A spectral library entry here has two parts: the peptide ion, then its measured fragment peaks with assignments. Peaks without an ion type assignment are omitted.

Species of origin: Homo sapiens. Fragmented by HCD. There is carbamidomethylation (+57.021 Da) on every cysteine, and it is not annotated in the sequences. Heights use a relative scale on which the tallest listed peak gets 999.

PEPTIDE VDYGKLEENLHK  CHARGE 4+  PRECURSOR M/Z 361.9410
```text
110.07 [182] = imm(H);
129.10 [473] = y1-H2O;
130.09 [48] = y1-NH3;
136.08 [510] = imm(Y);
147.11 [51] = y1;
186.12 [245] = int(GK);
187.11 [56] = a2;
215.10 [52] = b2;
251.10 [999] = int(DY-CO);
251.15 [96] = int(LH);
266.16 [111] = y2-H2O;
279.10 [32] = int(DY);
284.17 [134] = y2;
299.21 [33] = int(GKL);
311.67 [27] = y5-H2O++;
397.25 [56] = y3;
410.89 [55] = y10+++;
449.24 [39] = y11+++;
486.22 [35] = int(LEEN);
511.30 [94] = y4;
525.29 [35] = y9-H2O++;
525.79 [148] = y9-NH3++;
534.30 [641] = y9++;
615.83 [93] = y10++;
640.34 [106] = y5;
751.38 [52] = y6-H2O;
769.39 [157] = y6;
882.47 [282] = y7
```
Conf.: 0.99

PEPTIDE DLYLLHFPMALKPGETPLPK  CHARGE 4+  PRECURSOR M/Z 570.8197
```text
102.06 [70] = imm(E);
110.07 [182] = imm(H);
120.08 [295] = imm(F);
129.10 [511] = y1-H2O;
136.08 [337] = imm(Y);
147.11 [72] = y1;
155.08 [36] = int(PG);
201.12 [999] = a2;
223.16 [29] = int(LH-CO);
226.16 [58] = y2-H2O;
229.12 [178] = b2;
244.17 [275] = y2;
249.16 [95] = int(LY-CO);
251.15 [119] = int(LH);
257.14 [44] = int(HF-CO);
277.15 [50] = int(LY);
284.12 [25] = int(PGE);
285.13 [98] = int(HF);
300.14 [34] = int(PMA);
364.23 [69] = int(LLH);
385.17 [45] = int(PGET);
392.18 [33] = b3;
398.22 [80] = int(LHF);
413.22 [40] = int(PMAL);
419.74 [153] = y8++;
454.30 [56] = y4;
460.26 [32] = y13+++;
483.78 [32] = y9++;
511.30 [28] = int(LLHF);
541.31 [30] = int(PMALK);
554.98 [49] = y15+++;
595.31 [41] = int(PGETPL);
684.72 [55] = y18+++;
689.89 [112] = y13++;
741.42 [47] = y7;
763.42 [73] = y14++;
838.47 [378] = y8;
966.55 [28] = y9
```
Conf.: 0.99

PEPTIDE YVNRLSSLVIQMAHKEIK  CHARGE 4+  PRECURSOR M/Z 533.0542
```text
101.07 [70] = imm(Q);
102.05 [73] = imm(E);
104.05 [43] = imm(M);
110.07 [92] = imm(H);
129.10 [299] = y1-H2O;
130.09 [104] = y1-NH3;
136.08 [999] = imm(Y);
147.11 [183] = y1;
173.13 [109] = int(LS-CO);
183.11 [18] = int(LS-H2O);
185.16 [170] = int(LV-CO);
201.12 [240] = int(LS);
213.16 [70] = int(LV);
235.14 [452] = a2;
242.15 [72] = int(IQ);
242.18 [18] = y2-H2O;
260.20 [153] = y2;
263.14 [73] = b2;
267.14 [38] = b4++;
300.19 [17] = int(SLV);
341.22 [32] = int(VIQ);
371.23 [36] = y3-H2O;
389.24 [30] = y3;
483.76 [46] = y8-H2O++;
484.25 [100] = y8-NH3++;
492.77 [70] = y8++;
517.33 [53] = y4;
549.31 [128] = y9++;
598.84 [74] = y10++;
623.02 [137] = y16+++;
623.36 [174] = y16+++ 13C;
654.39 [89] = y5;
655.38 [37] = y11++;
656.04 [76] = y17+++;
656.38 [105] = y17+++ 13C;
698.89 [32] = y12++;
725.42 [121] = y6;
733.39 [19] = b6;
742.42 [46] = y13++;
802.41 [47] = b7-H2O;
820.43 [120] = b7;
856.47 [130] = y7;
905.52 [30] = a8;
933.51 [79] = b8;
966.50 [30] = y8-H2O;
967.50 [78] = y8-NH3;
984.51 [83] = y8;
1032.57 [37] = b9;
1097.60 [48] = y9
```
Conf.: 0.99

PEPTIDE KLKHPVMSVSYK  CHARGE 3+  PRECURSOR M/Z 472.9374
```text
110.07 [164] = imm(H);
129.10 [735] = y1-H2O;
130.09 [282] = y1-NH3;
136.08 [363] = imm(Y);
147.11 [431] = y1;
159.11 [27] = int(SV-CO);
169.13 [467] = int(PV-CO);
187.11 [37] = int(SV);
197.13 [252] = int(PV);
224.17 [32] = b2-H2O;
225.16 [32] = b2-NH3;
242.18 [108] = b2;
248.64 [22] = y4++;
266.16 [46] = int(KH);
294.18 [36] = b5-NH3++;
302.70 [50] = b5++;
310.17 [173] = y2;
328.17 [41] = int(PVM);
343.72 [108] = b6-NH3++;
352.23 [63] = b6++;
370.28 [60] = b3;
379.25 [58] = int(LKH);
397.21 [278] = y3;
455.74 [483] = y8++;
461.26 [38] = b8++;
467.26 [382] = parent-NH3+++;
489.33 [274] = b4-H2O;
496.27 [41] = y4;
507.34 [157] = b4;
510.80 [44] = b9++;
515.26 [92] = y9-H2O++;
524.27 [152] = y9++;
583.30 [256] = y5;
627.33 [33] = b11-NH3++;
644.85 [141] = y11++;
714.35 [999] = y6;
813.41 [267] = y7;
910.47 [477] = y8;
1089.62 [33] = b10-H2O
```
Conf.: 0.99

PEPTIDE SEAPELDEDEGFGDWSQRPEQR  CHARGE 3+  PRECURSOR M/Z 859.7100
```text
189.09 [449] = a2;
217.08 [999] = b2;
288.12 [163] = b3;
298.14 [175] = int(EAP);
303.18 [449] = y2;
340.19 [313] = int(PEL);
455.22 [280] = int(PELD);
529.27 [208] = y4;
543.78 [617] = y8++;
629.80 [162] = y10++;
699.29 [180] = int(PELDED);
731.85 [523] = y12++;
764.01 [689] = y19+++;
796.37 [522] = y13++;
853.88 [273] = y14++;
918.41 [651] = y15++;
975.92 [752] = y16++;
1032.45 [769] = y17++;
1086.55 [304] = y8;
1096.98 [374] = y18++;
1145.51 [849] = y19++;
1181.04 [89] = y20++
```
Conf.: 0.99